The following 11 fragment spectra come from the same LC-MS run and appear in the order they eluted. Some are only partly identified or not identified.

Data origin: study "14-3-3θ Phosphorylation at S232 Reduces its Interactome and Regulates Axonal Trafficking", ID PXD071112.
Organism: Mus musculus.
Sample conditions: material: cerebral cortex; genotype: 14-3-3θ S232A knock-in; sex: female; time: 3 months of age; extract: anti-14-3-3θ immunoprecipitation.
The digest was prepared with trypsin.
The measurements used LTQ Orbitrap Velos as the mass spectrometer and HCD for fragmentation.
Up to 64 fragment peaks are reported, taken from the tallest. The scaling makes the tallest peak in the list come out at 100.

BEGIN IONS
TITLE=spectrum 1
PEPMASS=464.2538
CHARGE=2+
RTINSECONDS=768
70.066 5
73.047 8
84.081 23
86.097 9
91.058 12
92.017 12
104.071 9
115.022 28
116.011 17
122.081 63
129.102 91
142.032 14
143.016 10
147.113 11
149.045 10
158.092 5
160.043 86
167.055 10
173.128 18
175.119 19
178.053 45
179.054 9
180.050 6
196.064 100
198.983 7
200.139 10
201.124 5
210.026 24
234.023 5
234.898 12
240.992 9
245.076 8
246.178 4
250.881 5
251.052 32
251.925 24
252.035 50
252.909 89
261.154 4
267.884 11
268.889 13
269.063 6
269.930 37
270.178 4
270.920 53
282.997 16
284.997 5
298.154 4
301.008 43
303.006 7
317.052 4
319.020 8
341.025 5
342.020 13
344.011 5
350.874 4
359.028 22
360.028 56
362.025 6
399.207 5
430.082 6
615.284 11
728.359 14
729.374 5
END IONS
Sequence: AKLSESHR (probable, 90%)
Mods: none
Theoretical neutral mass: 926.4934 Da
Precursor mass error: -0.4 ppm
Protein: Spectrin alpha chain, non-erythrocytic 1 (Sptan1, P16546)
Species: Mus musculus
Assigned peaks: 84.08 is immonium K-NH3 | 175.12 is y1 | 728.36 is y6 | 615.28 is y5 | 200.14 is b2 | 86.10 is immonium L/I | 399.21 is y3 | 158.09 is y1-NH3

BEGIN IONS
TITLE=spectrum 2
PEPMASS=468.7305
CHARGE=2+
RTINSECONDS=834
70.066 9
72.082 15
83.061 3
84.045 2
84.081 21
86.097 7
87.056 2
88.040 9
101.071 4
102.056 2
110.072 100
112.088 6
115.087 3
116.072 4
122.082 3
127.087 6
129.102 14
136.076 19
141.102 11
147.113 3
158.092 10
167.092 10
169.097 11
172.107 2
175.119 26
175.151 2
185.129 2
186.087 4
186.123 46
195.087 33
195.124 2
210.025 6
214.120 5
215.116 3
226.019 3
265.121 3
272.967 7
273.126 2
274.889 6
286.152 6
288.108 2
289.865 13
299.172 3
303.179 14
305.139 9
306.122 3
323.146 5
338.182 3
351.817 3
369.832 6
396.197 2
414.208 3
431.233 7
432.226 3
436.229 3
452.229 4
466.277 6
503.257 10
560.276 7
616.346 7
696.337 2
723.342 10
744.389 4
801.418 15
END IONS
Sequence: NVYEQQR (probable, 95%)
Mods: none
Theoretical neutral mass: 935.4461 Da
Precursor mass error: +0.4 ppm
Protein: Protein bassoon (Bsn, O88737)
Species: Mus musculus
Assigned peaks: 186.12 is a2 | 175.12 is y1 | 136.08 is immonium Y | 72.08 is immonium V | 303.18 is y2 | 723.34 is y5 | 158.09 is y1-NH3 | 431.23 is y3 | 560.28 is y4 | 286.15 is y2-NH3 | 112.09 is immonium R-NH3 | 214.12 is b2 | 101.07 is immonium Q | 414.21 is y3-NH3 | 84.05 is immonium E-H2O | 102.06 is immonium E | 87.06 is a1

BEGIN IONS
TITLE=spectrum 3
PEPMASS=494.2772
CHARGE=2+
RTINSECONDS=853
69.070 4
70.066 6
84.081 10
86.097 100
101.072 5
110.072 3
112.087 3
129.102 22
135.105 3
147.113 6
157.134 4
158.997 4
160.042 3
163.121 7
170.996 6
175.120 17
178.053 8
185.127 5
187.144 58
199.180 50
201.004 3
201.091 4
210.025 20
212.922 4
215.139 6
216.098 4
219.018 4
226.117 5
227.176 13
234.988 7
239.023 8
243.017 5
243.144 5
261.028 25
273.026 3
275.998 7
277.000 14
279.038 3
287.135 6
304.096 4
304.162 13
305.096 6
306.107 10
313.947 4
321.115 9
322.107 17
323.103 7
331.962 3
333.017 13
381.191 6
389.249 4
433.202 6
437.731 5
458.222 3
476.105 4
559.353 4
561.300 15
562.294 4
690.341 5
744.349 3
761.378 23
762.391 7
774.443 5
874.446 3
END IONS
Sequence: IIAEKEER (confident, 99%)
Mods: none
Theoretical neutral mass: 986.5397 Da
Precursor mass error: +0.2 ppm
Protein: Gamma-aminobutyric acid type B receptor subunit 1 (Gabbr1, Q9WV18)
Species: Mus musculus
Assigned peaks: 86.10 is immonium L/I | 199.18 is a2 | 761.38 is y6 | 175.12 is y1 | 561.30 is y4 | 304.16 is y2 | 227.18 is b2 | 84.08 is immonium K-NH3 | 287.14 is y2-NH3 | 433.20 is y3 | 381.19 is y6++ | 690.34 is y5 | 185.13 is internal IA | 437.73 is y7++ | 157.13 is internal IA-CO | 112.09 is immonium R-NH3 | 458.22 is internal AEKE | 744.35 is y6-NH3 | 874.45 is y7

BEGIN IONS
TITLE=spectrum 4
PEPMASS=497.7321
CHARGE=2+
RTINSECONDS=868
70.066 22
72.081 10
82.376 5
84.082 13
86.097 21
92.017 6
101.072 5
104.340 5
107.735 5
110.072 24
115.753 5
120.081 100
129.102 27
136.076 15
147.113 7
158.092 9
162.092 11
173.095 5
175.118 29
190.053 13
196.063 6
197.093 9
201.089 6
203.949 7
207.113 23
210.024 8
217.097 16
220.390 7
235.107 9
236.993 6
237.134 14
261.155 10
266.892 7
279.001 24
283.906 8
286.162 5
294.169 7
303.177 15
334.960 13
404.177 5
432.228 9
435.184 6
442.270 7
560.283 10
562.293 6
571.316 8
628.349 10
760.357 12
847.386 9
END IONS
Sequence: FSAEQEQR (confident, 99%)
Mods: none
Theoretical neutral mass: 993.4516 Da
Precursor mass error: -1.9 ppm
Protein: OTU domain-containing protein 7A (Otud7a, Q8R554)
Species: Mus musculus
Assigned peaks: 120.08 is immonium F | 175.12 is y1 | 207.11 is a2 | 217.10 is b2-H2O | 303.18 is y2 | 760.36 is y6 | 560.28 is y4 | 158.09 is y1-NH3 | 847.39 is y7 | 235.11 is b2 | 435.18 is b4 | 101.07 is immonium Q

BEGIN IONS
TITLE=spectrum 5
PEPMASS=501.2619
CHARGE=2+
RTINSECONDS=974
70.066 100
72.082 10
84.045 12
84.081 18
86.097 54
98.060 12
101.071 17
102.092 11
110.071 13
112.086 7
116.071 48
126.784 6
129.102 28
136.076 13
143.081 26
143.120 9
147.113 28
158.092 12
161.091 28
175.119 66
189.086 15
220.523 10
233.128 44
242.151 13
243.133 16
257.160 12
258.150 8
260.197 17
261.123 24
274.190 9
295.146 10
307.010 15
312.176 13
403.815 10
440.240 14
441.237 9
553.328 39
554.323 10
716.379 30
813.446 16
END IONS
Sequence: STPYLQHR (confident, 99%)
Mods: none
Theoretical neutral mass: 1000.5090 Da
Precursor mass error: +0.2 ppm
Protein: NCK-interacting protein with SH3 domain (Nckipsd, Q9ESJ4)
Species: Mus musculus
Assigned peaks: 70.07 is immonium P | 175.12 is y1 | 86.10 is immonium L/I | 233.13 is internal PY-CO | 553.33 is y4 | 716.38 is y5 | 161.09 is a2 | 261.12 is internal PY | 101.07 is immonium Q | 813.45 is y6 | 189.09 is b2 | 440.24 is y3 | 136.08 is immonium Y | 242.15 is internal LQ | 110.07 is immonium H | 312.18 is y2 | 158.09 is y1-NH3 | 84.05 is immonium Q-NH3 | 295.15 is y2-NH3 | 112.09 is immonium R-NH3

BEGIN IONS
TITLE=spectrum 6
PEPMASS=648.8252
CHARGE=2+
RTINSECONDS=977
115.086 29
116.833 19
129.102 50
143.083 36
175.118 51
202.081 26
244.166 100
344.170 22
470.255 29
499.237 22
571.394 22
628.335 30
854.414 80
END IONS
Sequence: AASGGVPESAPEPK (probable, 90%)
Mods: none
Theoretical neutral mass: 1295.6357 Da
Precursor mass error: +0.1 ppm
Protein: Potassium/sodium hyperpolarization-activated cyclic nucleotide-gated channel 3 (Hcn3, O88705)
Species: Mus musculus
Assigned peaks: 244.17 is y2 | 854.41 is y8 | 129.10 is y1-H2O | 143.08 is b2 | 628.34 is y6 | 470.26 is y4 | 115.09 is a2 | 202.08 is internal SGG

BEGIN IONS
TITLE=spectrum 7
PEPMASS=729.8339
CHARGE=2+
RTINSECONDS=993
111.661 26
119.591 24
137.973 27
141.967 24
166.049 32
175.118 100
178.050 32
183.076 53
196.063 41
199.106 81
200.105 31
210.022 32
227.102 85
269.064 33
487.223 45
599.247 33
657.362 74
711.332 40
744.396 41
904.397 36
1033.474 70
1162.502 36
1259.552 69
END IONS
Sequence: AQPEEC(cam)SPSGLQR (confident, 99%)
Mods: carbamidomethylation on C6
Theoretical neutral mass: 1457.6569 Da
Precursor mass error: -2.5 ppm
Protein: Voltage-gated inwardly rectifying potassium channel KCNH7 (Kcnh7, Q9ER47)
Species: Mus musculus
Assigned peaks: 175.12 is y1 | 227.10 is internal PE | 199.11 is internal PE-CO | 657.36 is y6 | 1033.47 is y9 | 1259.55 is y11 | 183.08 is b2-NH3 | 744.40 is y7 | 1162.50 is y10 | 200.11 is b2

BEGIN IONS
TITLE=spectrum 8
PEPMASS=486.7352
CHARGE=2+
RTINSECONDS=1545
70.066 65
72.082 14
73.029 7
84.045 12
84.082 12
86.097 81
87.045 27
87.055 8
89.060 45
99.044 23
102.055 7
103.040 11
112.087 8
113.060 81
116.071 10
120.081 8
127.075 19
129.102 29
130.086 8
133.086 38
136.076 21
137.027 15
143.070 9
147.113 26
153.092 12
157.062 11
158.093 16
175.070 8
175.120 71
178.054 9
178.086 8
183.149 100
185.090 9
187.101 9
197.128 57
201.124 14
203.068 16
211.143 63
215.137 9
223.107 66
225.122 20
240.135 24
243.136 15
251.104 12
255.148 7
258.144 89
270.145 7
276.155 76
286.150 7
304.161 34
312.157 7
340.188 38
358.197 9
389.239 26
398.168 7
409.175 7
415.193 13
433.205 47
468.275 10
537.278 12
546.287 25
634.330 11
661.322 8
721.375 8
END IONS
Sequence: (pyro)-QLSDIEER (confident, 99%)
Mods: cyclisation to pyroglutamate on the N-terminus
Theoretical neutral mass: 971.4560 Da
Precursor mass error: -0.1 ppm
Protein: Neurofilament medium polypeptide (Nefm, P08553)
Species: Mus musculus
Assigned peaks: 86.10 is immonium L/I | 175.12 is y1 | 197.13 is a2 | 433.21 is y3 | 304.16 is y2 | 546.29 is y4 | 225.12 is b2 | 158.09 is y1-NH3 | 415.19 is y3-H2O | 84.05 is a1 | 661.32 is y5 | 112.09 is immonium R-NH3 | 102.06 is immonium E | 312.16 is b3 | 409.18 is b4-H2O | 286.15 is y2-H2O

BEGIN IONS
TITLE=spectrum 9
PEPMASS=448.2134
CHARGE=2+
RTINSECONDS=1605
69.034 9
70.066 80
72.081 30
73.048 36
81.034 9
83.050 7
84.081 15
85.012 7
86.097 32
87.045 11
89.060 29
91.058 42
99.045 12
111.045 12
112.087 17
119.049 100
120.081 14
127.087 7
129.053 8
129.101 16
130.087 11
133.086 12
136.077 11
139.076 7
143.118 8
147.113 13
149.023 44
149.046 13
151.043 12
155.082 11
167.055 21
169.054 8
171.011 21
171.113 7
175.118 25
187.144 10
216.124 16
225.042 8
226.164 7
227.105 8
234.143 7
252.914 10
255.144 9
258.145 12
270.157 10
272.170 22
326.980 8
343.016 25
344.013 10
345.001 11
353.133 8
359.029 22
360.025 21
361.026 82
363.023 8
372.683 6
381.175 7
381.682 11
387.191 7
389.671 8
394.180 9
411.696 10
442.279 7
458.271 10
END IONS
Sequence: KEEQM(ox)SK (probable, 90%)
Mods: oxidation on M5
Theoretical neutral mass: 894.4117 Da
Precursor mass error: +0.6 ppm
Assigned peaks: 129.10 is y1-H2O | 84.08 is immonium K-NH3 | 147.11 is y1 | 258.15 is b2 | 130.09 is y1-NH3 | 387.19 is b3 | 381.18 is y3 | 234.14 is y2

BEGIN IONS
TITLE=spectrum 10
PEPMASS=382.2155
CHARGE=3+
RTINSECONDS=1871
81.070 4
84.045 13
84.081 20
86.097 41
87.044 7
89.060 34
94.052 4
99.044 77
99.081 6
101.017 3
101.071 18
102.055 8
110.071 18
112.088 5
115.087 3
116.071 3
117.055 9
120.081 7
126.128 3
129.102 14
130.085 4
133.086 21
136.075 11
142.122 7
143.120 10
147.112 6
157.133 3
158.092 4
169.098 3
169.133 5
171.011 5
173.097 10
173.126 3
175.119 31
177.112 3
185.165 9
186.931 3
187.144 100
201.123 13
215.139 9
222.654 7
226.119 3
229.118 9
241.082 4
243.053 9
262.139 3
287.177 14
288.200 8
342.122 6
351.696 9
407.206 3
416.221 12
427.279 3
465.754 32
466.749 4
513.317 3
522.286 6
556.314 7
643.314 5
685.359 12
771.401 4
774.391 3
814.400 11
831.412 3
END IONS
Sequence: TLVEEERLR (confident, 99%)
Mods: none
Theoretical neutral mass: 1143.6248 Da
Precursor mass error: -0.1 ppm
Protein: SRC kinase signaling inhibitor 1 (Srcin1, Q9QWI6)
Species: Mus musculus
Assigned peaks: 187.14 is a2 | 86.10 is immonium L/I | 465.75 is y7++ | 175.12 is y1 | 287.18 is y4++ | 84.05 is immonium E-H2O | 201.12 is internal VE-CO | 685.36 is y5-NH3 | 416.22 is y6++ | 814.40 is y6-NH3 | 215.14 is b2 | 229.12 is internal VE | 351.70 is y5++ | 102.06 is immonium E | 288.20 is y2 | 556.31 is y4-NH3 | 222.65 is y3++ | 522.29 is y8++ | 112.09 is immonium R-NH3 | 158.09 is y1-NH3 | 407.21 is y6-H2O++ | 427.28 is y3-NH3

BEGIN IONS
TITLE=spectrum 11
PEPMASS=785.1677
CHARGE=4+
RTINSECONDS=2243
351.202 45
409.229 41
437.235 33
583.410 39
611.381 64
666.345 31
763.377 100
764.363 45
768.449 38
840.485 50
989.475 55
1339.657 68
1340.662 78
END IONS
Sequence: RDILITQM(ox)GTAQGVGLKPGPVPEPGAEPHR (possible, 60%)
Assigned peaks: 763.38 is y7 | 1340.66 is y13 isotope | 1339.66 is y13 | 611.38 is b5 | 989.48 is y9 | 840.49 is b7 | 409.23 is y3